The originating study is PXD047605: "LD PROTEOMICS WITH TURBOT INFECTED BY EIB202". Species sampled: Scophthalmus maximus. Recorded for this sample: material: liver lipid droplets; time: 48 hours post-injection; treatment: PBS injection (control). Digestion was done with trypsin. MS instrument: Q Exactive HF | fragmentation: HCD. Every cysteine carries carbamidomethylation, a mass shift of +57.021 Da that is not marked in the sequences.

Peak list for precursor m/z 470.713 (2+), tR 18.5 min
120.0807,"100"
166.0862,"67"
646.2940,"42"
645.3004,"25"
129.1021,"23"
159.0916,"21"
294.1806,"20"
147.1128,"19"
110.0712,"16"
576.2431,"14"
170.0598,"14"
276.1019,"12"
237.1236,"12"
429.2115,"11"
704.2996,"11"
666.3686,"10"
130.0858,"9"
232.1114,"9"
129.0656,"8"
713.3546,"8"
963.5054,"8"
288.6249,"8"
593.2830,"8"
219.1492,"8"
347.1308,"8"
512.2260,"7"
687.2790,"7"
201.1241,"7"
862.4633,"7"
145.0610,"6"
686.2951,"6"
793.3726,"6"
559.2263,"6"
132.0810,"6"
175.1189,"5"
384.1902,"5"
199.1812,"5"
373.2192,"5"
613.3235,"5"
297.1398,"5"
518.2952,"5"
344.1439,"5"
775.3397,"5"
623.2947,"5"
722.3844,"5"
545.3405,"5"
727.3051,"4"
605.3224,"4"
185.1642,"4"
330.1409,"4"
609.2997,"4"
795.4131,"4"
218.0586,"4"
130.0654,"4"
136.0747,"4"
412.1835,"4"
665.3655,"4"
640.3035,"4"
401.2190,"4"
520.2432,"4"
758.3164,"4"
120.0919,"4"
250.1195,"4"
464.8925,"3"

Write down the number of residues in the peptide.
Residue count: 9.

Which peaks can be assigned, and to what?
* 166.0862 = y1 +F
* 237.1236 = y2 +A
* 129.0656 = b2 +AG
* 330.1409 = b4 +SN
* 429.2115 = b5 +V
* 576.2431 = b6 +M[Oxidation]
* 704.2996 = b7 +Q
* 775.3397 = b8 +A
* 412.1835 = b5-NH3
* 640.3035 = b7-CH4SO
* 686.2951 = b7-H2O
* 687.2790 = b7-NH3
* 758.3164 = b8-NH3
* 120.0807 = imm. F

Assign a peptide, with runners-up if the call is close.
AGSNVM[Oxidation]QAF
Confidence: 0.99
Alternative assignments: none